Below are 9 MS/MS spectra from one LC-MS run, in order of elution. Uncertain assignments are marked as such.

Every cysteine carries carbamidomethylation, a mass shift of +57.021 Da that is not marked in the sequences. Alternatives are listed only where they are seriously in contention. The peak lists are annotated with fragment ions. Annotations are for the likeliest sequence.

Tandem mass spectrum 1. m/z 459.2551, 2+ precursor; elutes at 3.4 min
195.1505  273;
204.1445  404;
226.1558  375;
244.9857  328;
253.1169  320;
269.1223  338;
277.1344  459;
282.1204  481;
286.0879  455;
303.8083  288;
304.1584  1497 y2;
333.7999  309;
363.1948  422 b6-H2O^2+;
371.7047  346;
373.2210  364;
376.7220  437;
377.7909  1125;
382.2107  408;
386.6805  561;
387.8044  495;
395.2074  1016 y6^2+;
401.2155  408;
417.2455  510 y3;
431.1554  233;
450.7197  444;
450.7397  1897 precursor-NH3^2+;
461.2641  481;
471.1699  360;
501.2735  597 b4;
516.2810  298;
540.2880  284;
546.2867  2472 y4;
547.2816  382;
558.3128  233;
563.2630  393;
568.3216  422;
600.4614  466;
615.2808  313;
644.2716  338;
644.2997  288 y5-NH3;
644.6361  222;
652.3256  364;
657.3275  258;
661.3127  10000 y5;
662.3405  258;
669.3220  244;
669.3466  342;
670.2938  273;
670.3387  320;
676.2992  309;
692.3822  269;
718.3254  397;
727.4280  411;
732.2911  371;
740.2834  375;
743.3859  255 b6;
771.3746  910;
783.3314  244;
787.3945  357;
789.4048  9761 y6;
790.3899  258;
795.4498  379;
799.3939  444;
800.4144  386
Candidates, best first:
#1 KKDELER (good)
Modified residues: none; Precursor mass error: -2.3 ppm; Bonds covered: 6 of 6; Residues the ladder does not order: none

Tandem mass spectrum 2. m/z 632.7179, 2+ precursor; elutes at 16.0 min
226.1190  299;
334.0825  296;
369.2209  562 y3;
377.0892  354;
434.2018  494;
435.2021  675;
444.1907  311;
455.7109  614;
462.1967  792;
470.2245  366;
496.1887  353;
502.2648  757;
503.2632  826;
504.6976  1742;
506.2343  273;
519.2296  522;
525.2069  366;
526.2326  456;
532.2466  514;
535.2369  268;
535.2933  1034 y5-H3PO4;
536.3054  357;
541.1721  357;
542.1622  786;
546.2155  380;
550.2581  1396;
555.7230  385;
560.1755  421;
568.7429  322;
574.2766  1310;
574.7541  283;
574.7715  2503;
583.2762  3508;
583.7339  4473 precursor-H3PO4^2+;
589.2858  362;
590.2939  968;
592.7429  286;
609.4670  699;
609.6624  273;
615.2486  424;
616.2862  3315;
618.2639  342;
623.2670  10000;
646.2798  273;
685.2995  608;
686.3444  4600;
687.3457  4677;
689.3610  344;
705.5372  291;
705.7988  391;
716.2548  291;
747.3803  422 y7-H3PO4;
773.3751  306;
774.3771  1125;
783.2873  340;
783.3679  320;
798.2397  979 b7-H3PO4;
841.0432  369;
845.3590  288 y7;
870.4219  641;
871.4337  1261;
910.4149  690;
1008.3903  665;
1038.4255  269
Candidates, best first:
#1 HDS[Phospho]PDPS[Phospho]PPR (speculative)

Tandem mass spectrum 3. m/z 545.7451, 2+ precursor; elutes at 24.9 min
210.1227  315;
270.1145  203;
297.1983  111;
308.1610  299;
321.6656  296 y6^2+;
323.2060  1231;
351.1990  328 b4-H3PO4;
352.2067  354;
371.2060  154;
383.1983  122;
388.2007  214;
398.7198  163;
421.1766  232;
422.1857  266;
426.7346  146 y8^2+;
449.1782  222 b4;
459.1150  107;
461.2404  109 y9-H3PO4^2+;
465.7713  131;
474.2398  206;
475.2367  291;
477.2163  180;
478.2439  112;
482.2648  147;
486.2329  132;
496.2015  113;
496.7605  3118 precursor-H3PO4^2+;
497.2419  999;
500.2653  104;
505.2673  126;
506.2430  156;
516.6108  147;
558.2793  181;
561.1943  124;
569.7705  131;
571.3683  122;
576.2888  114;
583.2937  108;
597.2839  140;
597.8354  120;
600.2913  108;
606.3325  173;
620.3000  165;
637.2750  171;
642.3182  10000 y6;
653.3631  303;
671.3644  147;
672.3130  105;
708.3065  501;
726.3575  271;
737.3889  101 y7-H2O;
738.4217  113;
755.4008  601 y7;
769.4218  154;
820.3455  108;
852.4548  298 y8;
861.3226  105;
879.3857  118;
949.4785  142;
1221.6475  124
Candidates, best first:
#1 AS[Phospho]PIPGTPDR (good)
Modified residues: phosphorylation on S2; Precursor mass error: -9.1 ppm; Bonds covered: 3 of 9; Residues the ladder does not order: A1-S2, P5-R10

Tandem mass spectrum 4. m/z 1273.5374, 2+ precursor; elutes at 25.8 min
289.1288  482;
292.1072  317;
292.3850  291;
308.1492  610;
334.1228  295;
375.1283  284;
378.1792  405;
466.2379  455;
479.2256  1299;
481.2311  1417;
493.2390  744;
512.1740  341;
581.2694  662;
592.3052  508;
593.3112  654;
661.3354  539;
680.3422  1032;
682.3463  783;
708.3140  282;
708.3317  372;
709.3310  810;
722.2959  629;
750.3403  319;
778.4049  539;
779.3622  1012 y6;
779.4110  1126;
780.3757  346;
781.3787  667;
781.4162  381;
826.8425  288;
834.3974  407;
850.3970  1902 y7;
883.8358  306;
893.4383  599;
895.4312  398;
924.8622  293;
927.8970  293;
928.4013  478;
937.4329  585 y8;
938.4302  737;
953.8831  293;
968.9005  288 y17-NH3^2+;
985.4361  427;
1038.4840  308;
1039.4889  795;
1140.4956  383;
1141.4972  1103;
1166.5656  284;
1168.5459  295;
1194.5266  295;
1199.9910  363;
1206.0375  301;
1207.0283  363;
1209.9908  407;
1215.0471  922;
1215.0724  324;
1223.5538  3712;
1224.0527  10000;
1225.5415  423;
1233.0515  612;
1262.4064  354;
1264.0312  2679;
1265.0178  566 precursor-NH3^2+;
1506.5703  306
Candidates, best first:
#1 SFDWGYEERSGAHSSAS[Phospho]PPRSR (speculative)
#2 SFDWGYEERSGAHSSASPPRS[Phospho]R (speculative)
#3 S[Phospho]FDWGYEERSGAHSSASPPRSR (speculative)
The site of the modification is ambiguous.

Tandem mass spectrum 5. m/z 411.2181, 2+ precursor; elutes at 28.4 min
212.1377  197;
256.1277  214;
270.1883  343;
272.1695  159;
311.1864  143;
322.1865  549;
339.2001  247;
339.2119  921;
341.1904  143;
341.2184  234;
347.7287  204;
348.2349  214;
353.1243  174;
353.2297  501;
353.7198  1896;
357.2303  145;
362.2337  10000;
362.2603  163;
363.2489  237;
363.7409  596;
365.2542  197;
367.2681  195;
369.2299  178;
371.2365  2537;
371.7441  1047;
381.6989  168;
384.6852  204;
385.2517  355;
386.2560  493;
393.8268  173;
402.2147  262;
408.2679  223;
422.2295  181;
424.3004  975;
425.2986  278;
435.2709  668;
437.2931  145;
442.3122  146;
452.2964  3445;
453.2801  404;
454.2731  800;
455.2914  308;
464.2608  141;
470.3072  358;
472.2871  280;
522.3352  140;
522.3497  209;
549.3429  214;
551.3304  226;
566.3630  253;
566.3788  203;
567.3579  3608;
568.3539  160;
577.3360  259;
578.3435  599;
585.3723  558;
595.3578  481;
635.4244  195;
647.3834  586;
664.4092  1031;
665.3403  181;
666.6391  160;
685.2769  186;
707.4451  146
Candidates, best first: no confident match

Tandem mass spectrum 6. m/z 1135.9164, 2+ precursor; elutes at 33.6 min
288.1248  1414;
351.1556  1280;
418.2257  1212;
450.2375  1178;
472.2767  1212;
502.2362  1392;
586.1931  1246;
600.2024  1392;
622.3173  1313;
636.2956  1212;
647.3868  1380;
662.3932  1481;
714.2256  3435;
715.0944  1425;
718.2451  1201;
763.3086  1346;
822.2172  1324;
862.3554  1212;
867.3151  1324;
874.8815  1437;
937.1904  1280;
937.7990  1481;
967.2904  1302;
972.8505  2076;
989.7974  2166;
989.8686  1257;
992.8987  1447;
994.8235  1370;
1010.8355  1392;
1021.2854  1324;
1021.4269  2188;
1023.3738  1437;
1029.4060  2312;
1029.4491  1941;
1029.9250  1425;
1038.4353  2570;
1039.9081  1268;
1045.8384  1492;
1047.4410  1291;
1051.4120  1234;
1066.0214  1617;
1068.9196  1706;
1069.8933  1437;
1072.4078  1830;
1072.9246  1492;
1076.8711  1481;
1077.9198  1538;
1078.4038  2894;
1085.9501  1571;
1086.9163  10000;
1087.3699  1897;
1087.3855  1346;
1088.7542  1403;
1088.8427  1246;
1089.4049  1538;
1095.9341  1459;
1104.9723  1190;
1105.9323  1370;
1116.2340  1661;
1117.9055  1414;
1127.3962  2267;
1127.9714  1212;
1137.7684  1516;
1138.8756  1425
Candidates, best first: unknown

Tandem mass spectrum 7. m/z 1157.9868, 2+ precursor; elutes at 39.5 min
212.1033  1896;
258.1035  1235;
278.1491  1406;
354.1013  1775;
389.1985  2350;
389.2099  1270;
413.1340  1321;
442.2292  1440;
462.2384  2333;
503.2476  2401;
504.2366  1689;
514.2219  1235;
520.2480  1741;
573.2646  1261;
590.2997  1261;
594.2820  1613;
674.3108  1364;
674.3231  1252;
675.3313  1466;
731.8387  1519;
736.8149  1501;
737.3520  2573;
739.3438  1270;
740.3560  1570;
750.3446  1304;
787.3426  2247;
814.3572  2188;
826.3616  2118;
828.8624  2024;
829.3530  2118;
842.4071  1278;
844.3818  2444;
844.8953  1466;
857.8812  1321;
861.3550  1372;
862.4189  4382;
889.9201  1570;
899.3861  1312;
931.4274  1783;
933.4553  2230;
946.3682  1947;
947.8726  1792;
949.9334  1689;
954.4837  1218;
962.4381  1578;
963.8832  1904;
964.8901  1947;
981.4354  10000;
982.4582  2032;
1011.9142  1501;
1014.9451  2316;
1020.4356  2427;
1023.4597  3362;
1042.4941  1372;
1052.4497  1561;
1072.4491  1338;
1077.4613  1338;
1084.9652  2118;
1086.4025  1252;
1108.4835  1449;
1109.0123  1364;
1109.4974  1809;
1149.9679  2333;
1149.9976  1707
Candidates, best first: unidentified

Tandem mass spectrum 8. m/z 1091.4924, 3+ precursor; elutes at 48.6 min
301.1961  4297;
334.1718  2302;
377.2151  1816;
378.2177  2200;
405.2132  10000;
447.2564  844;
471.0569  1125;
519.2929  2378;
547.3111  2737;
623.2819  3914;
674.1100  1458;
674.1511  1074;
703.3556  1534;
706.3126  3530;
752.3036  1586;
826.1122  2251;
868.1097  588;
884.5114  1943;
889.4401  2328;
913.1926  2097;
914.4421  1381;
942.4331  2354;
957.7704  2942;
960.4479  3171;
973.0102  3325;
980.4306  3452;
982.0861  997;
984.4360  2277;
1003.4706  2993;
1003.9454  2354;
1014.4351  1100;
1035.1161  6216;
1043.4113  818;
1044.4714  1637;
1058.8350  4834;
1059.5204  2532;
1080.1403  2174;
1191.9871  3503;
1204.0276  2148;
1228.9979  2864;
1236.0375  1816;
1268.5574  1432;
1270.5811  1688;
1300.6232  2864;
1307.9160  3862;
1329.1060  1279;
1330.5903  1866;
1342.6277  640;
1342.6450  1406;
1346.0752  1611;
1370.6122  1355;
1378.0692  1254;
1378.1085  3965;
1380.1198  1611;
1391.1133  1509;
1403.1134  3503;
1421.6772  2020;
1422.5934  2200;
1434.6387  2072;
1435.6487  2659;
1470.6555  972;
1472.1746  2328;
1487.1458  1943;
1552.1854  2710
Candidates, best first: unknown

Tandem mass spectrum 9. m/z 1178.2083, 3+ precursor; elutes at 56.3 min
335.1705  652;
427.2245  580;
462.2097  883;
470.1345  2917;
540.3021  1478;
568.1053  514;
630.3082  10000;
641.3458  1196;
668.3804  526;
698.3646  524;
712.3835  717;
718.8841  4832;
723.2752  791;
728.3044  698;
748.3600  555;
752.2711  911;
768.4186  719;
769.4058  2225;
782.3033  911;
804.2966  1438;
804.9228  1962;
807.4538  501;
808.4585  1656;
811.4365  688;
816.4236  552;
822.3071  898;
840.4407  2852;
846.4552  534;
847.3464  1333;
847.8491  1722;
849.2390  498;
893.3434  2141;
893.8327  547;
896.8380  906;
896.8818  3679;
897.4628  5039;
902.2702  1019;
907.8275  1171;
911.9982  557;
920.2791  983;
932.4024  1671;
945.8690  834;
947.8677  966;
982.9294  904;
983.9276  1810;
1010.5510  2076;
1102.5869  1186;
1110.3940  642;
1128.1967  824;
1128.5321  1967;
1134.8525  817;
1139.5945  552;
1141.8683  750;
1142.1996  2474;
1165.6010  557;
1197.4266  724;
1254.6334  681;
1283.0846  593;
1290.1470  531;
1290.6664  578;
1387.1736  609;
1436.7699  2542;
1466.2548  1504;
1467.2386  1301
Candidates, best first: no confident match

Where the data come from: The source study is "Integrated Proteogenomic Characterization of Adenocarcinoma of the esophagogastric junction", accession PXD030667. The sample was prepared from Homo sapiens. Proteogenomic study of adenocarcinoma of the esophagogastric junction (AEG), profiling the proteome and phosphoproteome of tumor tissues and paired normal adjacent tissues from 103 untreated patients. Tumor versus normal differences and proteomic subtypes of tumors were examined. Proteolysis: trypsin. MS used: autoflex.